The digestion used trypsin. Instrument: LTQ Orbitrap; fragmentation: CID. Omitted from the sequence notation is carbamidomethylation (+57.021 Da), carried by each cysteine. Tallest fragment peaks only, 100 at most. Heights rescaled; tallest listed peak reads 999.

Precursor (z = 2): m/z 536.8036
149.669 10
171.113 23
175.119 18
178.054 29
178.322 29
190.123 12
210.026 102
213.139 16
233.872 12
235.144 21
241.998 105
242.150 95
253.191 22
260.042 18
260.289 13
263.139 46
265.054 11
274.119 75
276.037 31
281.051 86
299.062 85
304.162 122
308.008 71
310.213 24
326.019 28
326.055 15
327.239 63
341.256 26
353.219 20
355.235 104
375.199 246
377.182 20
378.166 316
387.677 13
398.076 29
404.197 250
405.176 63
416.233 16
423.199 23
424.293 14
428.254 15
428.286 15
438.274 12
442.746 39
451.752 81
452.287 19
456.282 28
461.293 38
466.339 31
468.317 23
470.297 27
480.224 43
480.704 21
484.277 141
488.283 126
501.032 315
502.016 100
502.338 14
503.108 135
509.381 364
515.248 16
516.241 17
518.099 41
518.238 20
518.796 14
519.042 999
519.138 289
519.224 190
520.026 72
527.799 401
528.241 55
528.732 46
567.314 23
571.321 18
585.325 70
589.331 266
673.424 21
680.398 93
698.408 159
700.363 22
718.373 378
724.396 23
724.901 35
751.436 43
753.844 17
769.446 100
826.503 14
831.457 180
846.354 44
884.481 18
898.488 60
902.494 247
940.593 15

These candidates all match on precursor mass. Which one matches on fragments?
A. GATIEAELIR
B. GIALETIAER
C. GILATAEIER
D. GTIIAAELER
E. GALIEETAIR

Final answer: B, GIALETIAER.

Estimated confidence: 99%
Fragment assignments: 175.12 y1, 304.16 y2, 375.20 y3, 488.28 y4, 589.33 y5, 718.37 y6, 831.46 y7, 416.23 y7^2+, 902.49 y8, 451.75 y8^2+, 171.11 b2, 242.15 b3, 355.24 b4, 484.28 b5, 585.33 b6, 698.41 b7, 769.45 b8, 898.49 b9, 571.32 y5-H2O, 700.36 y6-H2O, 884.48 y8-H2O, 442.75 y8-H2O^2+, 567.31 b6-H2O, 680.40 b7-H2O, 751.44 b8-H2O, 327.24 a4, 456.28 a5, 527.80 p-H2O^2+